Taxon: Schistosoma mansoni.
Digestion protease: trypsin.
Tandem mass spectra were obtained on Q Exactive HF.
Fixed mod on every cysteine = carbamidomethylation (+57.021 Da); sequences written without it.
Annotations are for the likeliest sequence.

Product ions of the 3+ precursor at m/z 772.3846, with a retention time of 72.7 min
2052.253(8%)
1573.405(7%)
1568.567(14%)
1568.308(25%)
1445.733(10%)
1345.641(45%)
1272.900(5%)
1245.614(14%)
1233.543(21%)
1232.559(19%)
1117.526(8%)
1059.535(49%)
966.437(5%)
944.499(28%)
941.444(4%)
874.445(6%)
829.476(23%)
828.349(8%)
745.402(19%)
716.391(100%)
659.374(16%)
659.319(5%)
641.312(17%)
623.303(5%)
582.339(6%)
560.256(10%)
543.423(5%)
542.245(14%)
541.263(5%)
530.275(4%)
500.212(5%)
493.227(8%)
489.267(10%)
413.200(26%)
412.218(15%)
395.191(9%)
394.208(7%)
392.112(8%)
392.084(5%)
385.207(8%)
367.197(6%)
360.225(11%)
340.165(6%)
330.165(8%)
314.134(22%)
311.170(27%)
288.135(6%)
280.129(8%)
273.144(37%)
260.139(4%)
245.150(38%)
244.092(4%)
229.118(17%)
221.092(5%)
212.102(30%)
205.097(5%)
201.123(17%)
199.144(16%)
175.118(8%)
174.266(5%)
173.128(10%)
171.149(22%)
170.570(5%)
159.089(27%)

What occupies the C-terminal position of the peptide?
It is lysine (K).

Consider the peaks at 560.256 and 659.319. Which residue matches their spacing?
The interval measures 99.063 and matches valine (V), residue mass 99.068.

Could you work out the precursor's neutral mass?
Computed: 2314.132 Da. Method: (m/z − 1.00728) × 3.

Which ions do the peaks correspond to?
y3 (360.225), y4 (489.267), y6 (659.374), y7 (716.391), y8 (829.476), y9 (944.499), y10 (1059.535), y10^2 (530.275), y11 (1245.614), y11^2 (623.303), y13 (1445.733), b5 (560.256), b6 (659.319), b3-18 (314.134), b4-18 (413.200), b5-18 (542.245), b6-18 (641.312), internal-VPN (311.170), internal-TVE (330.165), internal-PNVT (412.218)

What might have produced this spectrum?
- ETTVEVPNVTWDDIGGLENVK	99%
Probably co-isolated: VVLDENEYFLFR, charge 2, m/z 772.39; its peaks: y1 (175.118), b2 (199.144), y4 (582.339), y5 (745.402), y6 (874.445), y8 (1117.526), y9 (1232.559), y10 (1345.641)